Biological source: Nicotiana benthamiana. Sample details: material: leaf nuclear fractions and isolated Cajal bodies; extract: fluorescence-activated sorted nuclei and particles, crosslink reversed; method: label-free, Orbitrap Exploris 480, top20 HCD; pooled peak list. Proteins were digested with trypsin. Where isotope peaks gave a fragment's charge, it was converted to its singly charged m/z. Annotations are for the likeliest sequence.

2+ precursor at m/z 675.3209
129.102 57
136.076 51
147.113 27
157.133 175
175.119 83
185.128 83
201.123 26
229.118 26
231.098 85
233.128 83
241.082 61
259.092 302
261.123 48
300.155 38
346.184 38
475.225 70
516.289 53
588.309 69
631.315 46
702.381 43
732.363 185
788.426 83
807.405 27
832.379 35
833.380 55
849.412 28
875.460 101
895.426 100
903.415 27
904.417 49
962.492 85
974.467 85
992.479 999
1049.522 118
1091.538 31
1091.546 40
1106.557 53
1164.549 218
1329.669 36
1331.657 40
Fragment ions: 1049.522 is y9, 962.492 is y8, 175.119 is y1, 1106.557 is y10, 702.381 is y6, 832.379 is y7-NH3, 849.412 is y7
Likeliest peptide: NEGSIM(ox)ELTSPR, probable
PTMs: oxidation on M6 | Share of listed intensity explained: 12% | Order not fixed by the main ion series: N1-E2, E7-P11